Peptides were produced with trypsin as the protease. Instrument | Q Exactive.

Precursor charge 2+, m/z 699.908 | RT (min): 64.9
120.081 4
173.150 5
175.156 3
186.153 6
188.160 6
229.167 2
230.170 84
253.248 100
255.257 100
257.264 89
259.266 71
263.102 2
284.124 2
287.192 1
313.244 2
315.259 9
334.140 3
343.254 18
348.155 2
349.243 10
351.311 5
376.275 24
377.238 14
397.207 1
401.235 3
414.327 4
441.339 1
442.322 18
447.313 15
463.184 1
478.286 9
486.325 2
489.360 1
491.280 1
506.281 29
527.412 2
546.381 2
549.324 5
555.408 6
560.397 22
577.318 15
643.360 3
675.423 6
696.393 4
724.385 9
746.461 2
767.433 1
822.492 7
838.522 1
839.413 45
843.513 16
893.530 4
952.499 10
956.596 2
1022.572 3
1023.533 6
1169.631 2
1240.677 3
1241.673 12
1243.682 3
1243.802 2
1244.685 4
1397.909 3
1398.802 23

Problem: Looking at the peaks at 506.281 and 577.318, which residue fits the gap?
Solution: Between the peaks lies a gap of 71.037, matching alanine (A), for which the residue mass is 71.037.

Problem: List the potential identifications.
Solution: (+229.16)-FEAFDLAK(+229.16)
Probability: 99%
Alternatives: -

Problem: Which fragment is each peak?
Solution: 376.275 is y1+, 447.313 is y2+, 560.397 is y3+, 675.423 is y4+, 822.492 is y5+, 893.530 is y6+, 1022.572 is y7+, 377.238 is b1+, 506.281 is b2+, 577.318 is b3+, 724.385 is b4+, 839.413 is b5+, 952.499 is b6+, 1023.533 is b7+, 349.243 is a1+, 478.286 is a2+, 549.324 is a3+, 696.393 is a4+, 1398.802 is parent+, 334.140 is internal-AFD, 348.155 is internal-EAF, 463.184 is internal-EAFD, 120.081 is imm F, 230.170 is tag ion

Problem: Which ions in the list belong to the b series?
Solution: b1, b2, b3, b4, b5, b6 and b7.

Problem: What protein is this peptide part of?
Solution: Convicilin (CVCB, P13919, Pisum sativum), residues 326 to 333; the same sequence is also encoded elsewhere (other genes: 2).

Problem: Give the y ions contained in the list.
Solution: y1, y2, y3, y4, y5, y6 and y7.

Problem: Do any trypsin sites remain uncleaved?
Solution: Zero.